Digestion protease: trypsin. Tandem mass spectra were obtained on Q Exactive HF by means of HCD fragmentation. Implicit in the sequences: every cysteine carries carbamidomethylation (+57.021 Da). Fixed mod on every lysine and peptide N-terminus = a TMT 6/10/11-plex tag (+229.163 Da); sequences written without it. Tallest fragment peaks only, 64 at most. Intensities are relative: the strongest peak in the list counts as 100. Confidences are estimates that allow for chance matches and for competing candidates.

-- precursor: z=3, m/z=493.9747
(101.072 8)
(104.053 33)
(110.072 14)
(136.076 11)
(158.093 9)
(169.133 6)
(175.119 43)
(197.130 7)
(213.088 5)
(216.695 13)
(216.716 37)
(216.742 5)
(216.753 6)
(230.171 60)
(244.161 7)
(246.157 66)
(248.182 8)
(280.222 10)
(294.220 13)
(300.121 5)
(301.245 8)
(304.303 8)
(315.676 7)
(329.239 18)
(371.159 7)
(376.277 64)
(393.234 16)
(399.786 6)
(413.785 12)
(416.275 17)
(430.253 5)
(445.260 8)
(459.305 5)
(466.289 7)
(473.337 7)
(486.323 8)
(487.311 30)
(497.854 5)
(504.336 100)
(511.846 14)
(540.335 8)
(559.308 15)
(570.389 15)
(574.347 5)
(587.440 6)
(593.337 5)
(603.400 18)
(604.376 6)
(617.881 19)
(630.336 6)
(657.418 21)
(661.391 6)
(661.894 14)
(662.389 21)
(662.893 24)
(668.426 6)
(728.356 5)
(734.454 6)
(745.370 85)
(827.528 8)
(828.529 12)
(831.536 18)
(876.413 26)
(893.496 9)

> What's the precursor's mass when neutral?
That works out to 1478.902 Da: (m/z − 1.00728) × 3.

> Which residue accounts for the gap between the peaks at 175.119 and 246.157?
The match is alanine (A): gap 71.038, residue mass 71.037.

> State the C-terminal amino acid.
R, that is, arginine.

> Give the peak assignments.
y1 175.119
y2 246.157
y9 893.496
b1 587.440
b1²⁺ 294.220
b4²⁺ 413.785
b6²⁺ 511.846
b8²⁺ 617.881
y1-NH3 158.093
intact tag 230.171

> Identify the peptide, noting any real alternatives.
KPAAPVPDAR (prob. 98%)
Probably co-isolated: SQNADMVQK/3 at m/z 493.61, with y1 376.277, y2 504.336, b3 559.308, y4 734.454, b5 745.370, b6 876.413